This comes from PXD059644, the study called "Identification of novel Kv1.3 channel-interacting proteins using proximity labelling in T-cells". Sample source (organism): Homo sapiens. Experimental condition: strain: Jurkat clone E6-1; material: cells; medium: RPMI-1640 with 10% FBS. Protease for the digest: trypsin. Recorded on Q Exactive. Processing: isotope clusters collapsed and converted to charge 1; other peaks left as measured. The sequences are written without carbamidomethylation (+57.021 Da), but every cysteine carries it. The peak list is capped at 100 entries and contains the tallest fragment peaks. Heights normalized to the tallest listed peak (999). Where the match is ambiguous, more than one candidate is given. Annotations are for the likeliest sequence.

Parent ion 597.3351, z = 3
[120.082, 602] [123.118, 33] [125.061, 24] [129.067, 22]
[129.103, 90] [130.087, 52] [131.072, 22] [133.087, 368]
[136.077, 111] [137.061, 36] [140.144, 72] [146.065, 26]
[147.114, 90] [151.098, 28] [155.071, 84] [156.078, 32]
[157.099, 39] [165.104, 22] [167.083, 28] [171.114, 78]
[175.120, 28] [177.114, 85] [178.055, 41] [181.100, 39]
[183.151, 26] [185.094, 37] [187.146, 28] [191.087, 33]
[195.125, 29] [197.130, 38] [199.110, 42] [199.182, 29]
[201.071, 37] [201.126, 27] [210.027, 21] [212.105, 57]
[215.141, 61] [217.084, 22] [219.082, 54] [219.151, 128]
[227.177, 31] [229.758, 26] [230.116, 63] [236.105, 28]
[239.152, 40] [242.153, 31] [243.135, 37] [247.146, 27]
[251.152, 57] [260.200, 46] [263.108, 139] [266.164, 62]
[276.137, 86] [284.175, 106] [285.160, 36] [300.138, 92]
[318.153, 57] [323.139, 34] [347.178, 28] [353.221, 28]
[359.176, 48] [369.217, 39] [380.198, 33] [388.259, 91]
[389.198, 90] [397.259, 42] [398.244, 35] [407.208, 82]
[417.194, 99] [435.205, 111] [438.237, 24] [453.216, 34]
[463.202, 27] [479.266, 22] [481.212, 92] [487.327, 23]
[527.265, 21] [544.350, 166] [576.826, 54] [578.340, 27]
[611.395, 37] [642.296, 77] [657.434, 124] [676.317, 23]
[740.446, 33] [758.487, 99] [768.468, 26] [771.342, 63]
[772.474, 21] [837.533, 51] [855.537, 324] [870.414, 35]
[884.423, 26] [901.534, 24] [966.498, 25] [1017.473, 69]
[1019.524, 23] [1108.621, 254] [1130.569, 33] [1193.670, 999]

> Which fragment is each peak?
y1 147.114
y2 260.200
y4 388.259
y5 487.327
y6 544.350
y7 657.434
y8 758.487
y9 855.537
b2 219.082
b3 318.153
y1-18 129.103
y1-17 130.087
y9-18 837.533
b2-18 201.071
b3-18 300.138
b6-18 676.317
a2 191.087
int. GAL 242.153
int. GVGA 285.160
int. PTLG 369.217
imm F 120.082

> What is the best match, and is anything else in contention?
MSVFQTQLPTLGVGALK
Match confidence: 0.99
Other contenders: none close

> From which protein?
Protein transport protein Sec24A (SEC24A, O95486), residues 634 to 650.

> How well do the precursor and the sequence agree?
The mass error is +1.5 ppm, as the calculated m/z is 597.3342.